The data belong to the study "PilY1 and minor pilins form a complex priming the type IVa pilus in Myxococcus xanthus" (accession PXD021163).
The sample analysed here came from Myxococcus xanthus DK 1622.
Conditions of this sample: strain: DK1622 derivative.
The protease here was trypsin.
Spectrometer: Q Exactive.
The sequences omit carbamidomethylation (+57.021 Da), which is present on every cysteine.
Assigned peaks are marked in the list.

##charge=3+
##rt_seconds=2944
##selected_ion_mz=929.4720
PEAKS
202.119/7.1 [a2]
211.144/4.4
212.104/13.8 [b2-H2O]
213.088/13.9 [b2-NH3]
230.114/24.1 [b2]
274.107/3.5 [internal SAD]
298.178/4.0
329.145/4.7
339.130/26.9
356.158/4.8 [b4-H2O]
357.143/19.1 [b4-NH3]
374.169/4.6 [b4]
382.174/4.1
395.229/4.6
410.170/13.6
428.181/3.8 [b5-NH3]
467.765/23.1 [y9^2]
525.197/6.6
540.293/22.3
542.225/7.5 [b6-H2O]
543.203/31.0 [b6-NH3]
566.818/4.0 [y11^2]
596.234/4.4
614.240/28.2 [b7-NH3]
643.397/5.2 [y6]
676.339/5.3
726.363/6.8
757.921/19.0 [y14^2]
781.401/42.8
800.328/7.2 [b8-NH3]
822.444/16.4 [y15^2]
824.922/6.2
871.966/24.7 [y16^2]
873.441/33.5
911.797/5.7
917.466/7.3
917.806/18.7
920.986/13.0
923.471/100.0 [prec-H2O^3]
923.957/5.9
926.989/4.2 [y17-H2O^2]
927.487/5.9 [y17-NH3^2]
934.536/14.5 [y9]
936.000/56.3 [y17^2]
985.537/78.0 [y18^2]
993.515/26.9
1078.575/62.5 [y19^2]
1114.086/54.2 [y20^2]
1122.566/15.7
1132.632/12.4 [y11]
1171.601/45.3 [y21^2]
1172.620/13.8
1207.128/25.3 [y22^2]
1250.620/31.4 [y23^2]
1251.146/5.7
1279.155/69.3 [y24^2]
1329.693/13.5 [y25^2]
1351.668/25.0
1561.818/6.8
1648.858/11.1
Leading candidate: QTGSADAWVQVERPEPTPGHGQALVR (prob. 0.99)
Calculated monoisotopic mass: 2785.3896 Da; Error: +1.6 ppm; Explained intensity: 71%; Bond coverage: 15 of 25; Organism: Myxococcus xanthus; Precursor neutral mass: 2785.394 Da
Probable co-eluting peptide: IPSPITQEGPIADHVER (2+, m/z 929.99): b2 at 211.144, b3 at 298.178, b4 at 395.229, y4 at 540.293, y9 at 993.515, y10 at 1122.566, y12 at 1351.668